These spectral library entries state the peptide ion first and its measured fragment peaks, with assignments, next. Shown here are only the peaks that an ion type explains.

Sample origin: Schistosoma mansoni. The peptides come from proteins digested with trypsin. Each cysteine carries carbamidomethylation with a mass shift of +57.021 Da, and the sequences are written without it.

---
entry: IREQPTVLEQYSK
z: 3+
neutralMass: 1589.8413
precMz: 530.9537
mz: [527.294,767.393,707.383,654.310,136.076,866.461,725.393,129.102,796.468,824.461,397.208,234.145,499.299,525.266,173.129,147.113,371.192,508.239,215.139,636.297,399.235,240.098,130.086,243.134,258.108,507.256,697.398,253.165,201.123,806.445]
I: [999,820,527,446,412,376,326,320,313,304,275,241,223,215,179,177,166,165,159,157,141,118,116,111,109,106,97,93,73,66]
label: ["b(4)+","y(6)+","b(6)-H2O+","y(5)+","immonium Y","y(7)+","b(6)+","y(1)-H2O+","a(7)+","b(7)+","y(3)+","y(2)+","a(4)+","y(4)+","internal TV-CO","y(1)+","internal LEQ","y(4)-NH3+","internal LE-CO","y(5)-H2O+","b(3)+","internal EQ-H2O","y(1)-NH3+","internal LE","internal EQ","y(4)-H2O+","a(6)+","b(2)-NH3+","internal TV","b(7)-H2O+"]
P(correct): 0.99

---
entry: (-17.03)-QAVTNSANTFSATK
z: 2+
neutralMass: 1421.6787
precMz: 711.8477
mz: [129.102,120.081,147.113,130.086,248.160,406.229,768.385,282.145,365.181,383.191,254.149,926.451,319.199]
I: [999,414,328,241,152,148,144,125,115,111,109,100,93]
label: ["y(1)-H2O+","immonium F","y(1)+","y(1)-NH3+","y(2)+","y(4)+","y(7)+","b(3)+","b(4)-H2O+","b(4)+","a(3)+","y(9)+","y(3)+"]
P(correct): 0.99

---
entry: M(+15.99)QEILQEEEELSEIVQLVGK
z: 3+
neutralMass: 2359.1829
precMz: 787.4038
mz: [204.134,643.412,972.572,405.144,416.289,341.219,759.370,756.497,631.313,518.230,186.123,303.203]
I: [999,689,423,270,268,259,243,230,199,181,173,134]
label: ["y(2)+","y(6)+","y(9)+","b(3)+","y(4)+","internal IVQ","b(6)+","y(7)+","b(5)+","b(4)+","y(2)-H2O+","y(3)+"]
P(correct): 0.99